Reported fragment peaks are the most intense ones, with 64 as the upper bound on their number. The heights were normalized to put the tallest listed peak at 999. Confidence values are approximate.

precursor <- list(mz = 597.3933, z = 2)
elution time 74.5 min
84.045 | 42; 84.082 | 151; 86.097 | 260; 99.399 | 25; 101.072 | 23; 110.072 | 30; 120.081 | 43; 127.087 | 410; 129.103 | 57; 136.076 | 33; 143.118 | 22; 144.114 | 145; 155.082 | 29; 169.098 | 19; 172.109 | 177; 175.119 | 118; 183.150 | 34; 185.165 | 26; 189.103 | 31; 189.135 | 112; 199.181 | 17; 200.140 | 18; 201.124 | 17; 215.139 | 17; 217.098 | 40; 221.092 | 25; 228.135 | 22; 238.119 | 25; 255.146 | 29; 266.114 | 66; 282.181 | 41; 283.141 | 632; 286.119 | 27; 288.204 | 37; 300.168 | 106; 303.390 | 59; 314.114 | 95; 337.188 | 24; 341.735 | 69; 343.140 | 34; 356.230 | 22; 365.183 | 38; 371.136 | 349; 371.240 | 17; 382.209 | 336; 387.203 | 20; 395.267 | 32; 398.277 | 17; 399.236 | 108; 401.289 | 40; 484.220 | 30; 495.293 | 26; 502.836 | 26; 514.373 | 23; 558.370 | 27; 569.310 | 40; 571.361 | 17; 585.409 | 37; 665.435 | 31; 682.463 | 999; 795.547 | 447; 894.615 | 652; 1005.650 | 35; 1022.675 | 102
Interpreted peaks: 175.119 y1 +R | 288.204 y2 +I | 401.289 y3 +I | 514.373 y4 +I | 585.409 y5 +A | 682.463 y6 +P | 341.735 y6++ | 795.547 y7 +L | 398.277 y7++ | 894.615 y8 +V | 1022.675 y9 +Q | 300.168 b2 +K(+43.01)Q | 399.236 b3 +V | 665.435 y6-NH3 | 1005.650 y9-NH3 | 283.141 b2-NH3 | 382.209 b3-NH3 | 495.293 b4-NH3 | 144.114 a1 | 371.240 a3 | 169.098 internal PA | 200.140 internal QV-CO | 228.135 internal QV | 282.181 internal LPA | 395.267 internal LPAI | 84.045 imm. Q-NH3 | 86.097 imm. L/I | 101.072 imm. Q
Proposed peptide: K(+43.01)QVLPAIIIR [likely]; else (+43.01)-KQVLPAIIIR [long shot]
Protein match: Large ribosomal subunit protein uL14 (rpl14, Q6LXE3); Position in protein: 66-75; Taxon: Methanococcus maripaludis

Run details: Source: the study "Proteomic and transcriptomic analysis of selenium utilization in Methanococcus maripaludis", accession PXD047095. The specimen is from Methanococcus maripaludis. Conditions of this sample: strain: JJ (DSM 2067); genome: CP026606; material: cells; medium: McSe medium. Digestion protease: trypsin. Tandem mass spectra were obtained on Q Exactive by means of HCD fragmentation.